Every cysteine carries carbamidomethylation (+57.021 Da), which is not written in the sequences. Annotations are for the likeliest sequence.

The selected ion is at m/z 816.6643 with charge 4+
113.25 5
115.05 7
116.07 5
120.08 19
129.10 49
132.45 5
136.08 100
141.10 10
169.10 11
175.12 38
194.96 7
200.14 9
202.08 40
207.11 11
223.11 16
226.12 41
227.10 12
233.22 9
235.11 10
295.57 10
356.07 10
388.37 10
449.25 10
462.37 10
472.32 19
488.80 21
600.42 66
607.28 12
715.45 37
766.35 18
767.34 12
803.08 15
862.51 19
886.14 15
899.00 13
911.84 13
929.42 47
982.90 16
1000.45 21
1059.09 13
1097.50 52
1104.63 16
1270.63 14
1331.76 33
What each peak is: immonium F 120.08 | immonium Y 136.08 | y1 175.12 | b2 202.08 | b4++ 223.11 | y4 472.32 | y5 600.42 | y6 715.45 | y7 862.51 | y23+++ 886.14 | y18++ 1059.09 | y9 1104.63 | y11 1331.76
Rank 1: SNN[+0.9840]KYSYTSTSDDNLLKNIELFDKLALR 0.35 or SNNKYSYTSTSDDN[+0.9840]LLKNIELFDKLALR 0.25 or SNNKYSYTSTSDDNLLKNIELFDKLALR selected as M+1 0.20 or none of these 0.20
Taxon: Homo sapiens
Observed mass: 3262.628 Da

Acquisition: The specimen is from Homo sapiens. The peptides come from proteins digested with trypsin. Fragmentation by HCD.